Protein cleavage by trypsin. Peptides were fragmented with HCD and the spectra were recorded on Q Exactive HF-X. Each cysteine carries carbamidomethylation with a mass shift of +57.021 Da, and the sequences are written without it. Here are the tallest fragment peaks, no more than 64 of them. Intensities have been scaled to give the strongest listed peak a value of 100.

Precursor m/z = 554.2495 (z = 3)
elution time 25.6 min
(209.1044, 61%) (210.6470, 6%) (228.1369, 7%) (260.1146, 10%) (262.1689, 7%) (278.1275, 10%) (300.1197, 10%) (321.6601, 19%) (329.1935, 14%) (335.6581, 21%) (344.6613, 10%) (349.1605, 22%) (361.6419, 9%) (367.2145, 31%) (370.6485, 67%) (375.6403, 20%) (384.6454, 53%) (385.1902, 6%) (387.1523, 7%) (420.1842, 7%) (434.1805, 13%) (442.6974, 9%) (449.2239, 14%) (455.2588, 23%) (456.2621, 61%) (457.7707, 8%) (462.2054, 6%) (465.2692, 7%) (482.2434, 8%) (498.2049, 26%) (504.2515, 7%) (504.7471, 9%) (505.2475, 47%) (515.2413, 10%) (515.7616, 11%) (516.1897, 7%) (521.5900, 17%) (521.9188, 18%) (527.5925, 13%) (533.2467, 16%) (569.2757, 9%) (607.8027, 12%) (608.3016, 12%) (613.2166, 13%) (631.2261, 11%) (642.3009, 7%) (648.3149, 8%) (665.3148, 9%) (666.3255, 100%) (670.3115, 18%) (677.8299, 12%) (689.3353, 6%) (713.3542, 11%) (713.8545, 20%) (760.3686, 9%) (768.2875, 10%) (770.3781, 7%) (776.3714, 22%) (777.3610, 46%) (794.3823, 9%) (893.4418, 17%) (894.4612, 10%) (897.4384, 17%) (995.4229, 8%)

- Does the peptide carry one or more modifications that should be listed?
  Yes, the peptide carries phosphorylation on S3 and a SILAC label on K15.

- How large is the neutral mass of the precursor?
  1659.727 Da, found by subtracting 1.00728 from the m/z and multiplying the difference by 3.

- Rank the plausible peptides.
  * HAS(ph)APSHVQPSDSEK(+4) (99%)

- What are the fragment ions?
  209.1044: b2, 228.1369: int(VQ), 262.1689: y2-H2O, 278.1275: b3-H3PO4, 300.1197: int(PSD), 335.6581: b7-H3PO4 2+, 349.1605: b4-H3PO4, 367.2145: y3, 375.6403: b7-H2O 2+, 384.6454: b7 2+, 385.1902: b8-H3PO4 2+, 387.1523: int(PSDS), 434.1805: b8 2+, 449.2239: b9-H3PO4 2+, 482.2434: y4, 498.2049: b9 2+, 515.7616: y9 2+, 521.5900: parent-H3PO4 3+, 533.2467: b6-H3PO4, 569.2757: y5, 607.8027: y11 2+, 608.3016: y11 2+ isotope, 613.2166: b6-H2O, 631.2261: b6, 642.3009: b13-H3PO4 2+, 648.3149: y6-H2O, 666.3255: y6, 670.3115: b7-H3PO4, 677.8299: y13-H3PO4 2+, 713.3542: y14-H3PO4 2+, 768.2875: b7, 776.3714: y7-H2O, 777.3610: y7-NH3, 794.3823: y7, 893.4418: y8, 897.4384: b9-H3PO4, 995.4229: b9